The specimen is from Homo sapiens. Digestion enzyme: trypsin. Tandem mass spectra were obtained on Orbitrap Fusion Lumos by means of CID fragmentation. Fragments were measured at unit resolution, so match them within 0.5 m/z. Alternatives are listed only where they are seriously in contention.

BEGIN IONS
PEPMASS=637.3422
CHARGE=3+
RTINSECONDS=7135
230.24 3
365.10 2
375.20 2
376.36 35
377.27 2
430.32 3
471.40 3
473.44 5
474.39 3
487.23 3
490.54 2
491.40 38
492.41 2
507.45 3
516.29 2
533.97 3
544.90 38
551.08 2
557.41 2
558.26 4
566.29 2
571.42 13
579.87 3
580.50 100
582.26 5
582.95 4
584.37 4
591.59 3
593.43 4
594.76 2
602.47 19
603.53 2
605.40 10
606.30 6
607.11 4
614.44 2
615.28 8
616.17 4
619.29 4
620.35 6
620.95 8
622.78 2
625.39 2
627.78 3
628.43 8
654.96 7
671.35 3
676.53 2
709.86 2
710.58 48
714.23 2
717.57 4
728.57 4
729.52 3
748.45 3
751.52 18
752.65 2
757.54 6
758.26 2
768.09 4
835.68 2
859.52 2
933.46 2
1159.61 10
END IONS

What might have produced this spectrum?
1. [TMT6plex]-ISTAPC[Carbamidomethyl]GDGALFDK[TMT6plex]: 0.99

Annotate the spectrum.
b10++: 580.50
b12++: 710.58
y2+: 491.40
b9++: 544.90
y1+: 376.36
b4+: 602.47
y4+: 751.52
b10-H2O++: 571.42
b10+: 1159.61
y10++: 654.96
y2-H2O+: 473.44
b13++: 768.09
b2+: 430.32
y4+ isotope: 752.65
y2+ isotope: 492.41
y1+ isotope: 377.27
b6+: 859.52
b4+ isotope: 603.53

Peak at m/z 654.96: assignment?
Assignment for m/z 654.96: y10++, i.e. the last 10 residues (PCGDGALFDK), charge 2+.

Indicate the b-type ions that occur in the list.
b2, b4, b6, b9, b10, b12 and b13.

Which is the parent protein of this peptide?
Double-stranded RNA-specific adenosine deaminase (ADAR, P55265), residues 961 to 974.